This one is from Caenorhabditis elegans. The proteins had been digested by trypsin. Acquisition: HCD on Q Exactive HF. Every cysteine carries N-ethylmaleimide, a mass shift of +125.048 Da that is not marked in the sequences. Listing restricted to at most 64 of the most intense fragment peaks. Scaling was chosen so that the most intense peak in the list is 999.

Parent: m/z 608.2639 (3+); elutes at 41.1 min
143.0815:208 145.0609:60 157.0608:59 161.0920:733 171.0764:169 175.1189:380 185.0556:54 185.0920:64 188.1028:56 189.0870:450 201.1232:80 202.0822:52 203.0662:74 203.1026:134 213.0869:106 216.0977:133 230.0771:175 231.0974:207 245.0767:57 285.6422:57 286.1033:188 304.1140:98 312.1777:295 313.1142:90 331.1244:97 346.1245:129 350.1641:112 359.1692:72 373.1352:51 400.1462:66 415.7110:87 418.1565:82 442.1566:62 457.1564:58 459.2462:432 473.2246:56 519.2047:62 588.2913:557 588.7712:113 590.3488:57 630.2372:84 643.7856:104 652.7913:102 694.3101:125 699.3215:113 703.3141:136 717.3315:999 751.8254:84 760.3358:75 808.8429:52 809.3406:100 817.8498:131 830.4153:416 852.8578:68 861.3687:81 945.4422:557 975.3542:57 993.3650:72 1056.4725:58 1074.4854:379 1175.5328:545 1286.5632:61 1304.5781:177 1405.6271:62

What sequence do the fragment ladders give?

Charge 3+ and m/z 608.2639 put the neutral mass of the precursor at 1821.770 Da.

Stepping through the y ions from the C-terminus, beginning from water plus a proton (19.018):
y1 175.1189: +156.1011 = R
y2 312.1777: +137.0588 = H
y3 459.2462: +147.0685 = F
y4 588.2913: +129.0451 = E
y5 717.3315: +129.0402 = E
y6 830.4153: +113.0838 = L/I
y7 945.4422: +115.0269 = D
y8 1074.4854: +129.0432 = E
y9 1175.5328: +101.0474 = T
y10 1304.5781: +129.0453 = E
y11 1405.6271: +101.0490 = T
From the end of the y ladder to the whole peptide (MH+): 417.15 = a gap (residues unknown)

Beginning at a proton (1.007), read the b ions from the N-terminus:
b2 189.0870: +188.0797 = a gap consistent with G + M, or S + T
b3 304.1140: +115.0270 = D
b4 418.1565: +114.0425 = N
b5 519.2047: +101.0482 = T
b? 993.3650: +474.1603 = a gap (residues unknown)

Sequence with mass gaps: [188.0797]DNTETEDLEEFHR. L = Leu or Ile.

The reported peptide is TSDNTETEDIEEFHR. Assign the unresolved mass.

The gap of 188.0797 is TS, calculated 188.080.
Its calculated mass is 1821.765 Da, and the precursor gives 1821.770.

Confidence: 0.99
Explained peaks: 161.0920 = a2; 171.0764 = b2-H2O; 175.1189 = y1; 185.0556 = int(SD-H2O); 188.1028 = int(NT-CO); 189.0870 = b2; 202.0822 = int(DN-CO); 203.0662 = int(SD); 203.1026 = int(TE-CO); 213.0869 = int(TE-H2O); 216.0977 = int(NT); 230.0771 = int(DN); 231.0974 = int(TE); 245.0767 = int(ED); 285.6422 = y4-H2O++; 286.1033 = b3-H2O; 304.1140 = b3; 312.1777 = y2; 313.1142 = int(DNT-H2O); 331.1244 = int(DNT); 346.1245 = int(TED); 350.1641 = y5-H2O++; 359.1692 = y5++; 400.1462 = b4-H2O; 415.7110 = y6++; 418.1565 = b4; 459.2462 = y3; 473.2246 = y7++; 519.2047 = b5; 588.2913 = y4; 630.2372 = b6-H2O; 643.7856 = y10-H2O++; 652.7913 = y10++; 694.3101 = y11-H2O++; 699.3215 = y5-H2O; 703.3141 = y11++; 717.3315 = y5; 751.8254 = y12-NH3++; 760.3358 = y12++; 808.8429 = y13-H2O++; 809.3406 = y13-NH3++; 817.8498 = y13++; 830.4153 = y6; 852.8578 = y14-NH3++; 861.3687 = y14++; 945.4422 = y7; 975.3542 = b9-H2O; 993.3650 = b9; 1056.4725 = y8-H2O; 1074.4854 = y8; 1175.5328 = y9; 1286.5632 = y10-H2O; 1304.5781 = y10; 1405.6271 = y11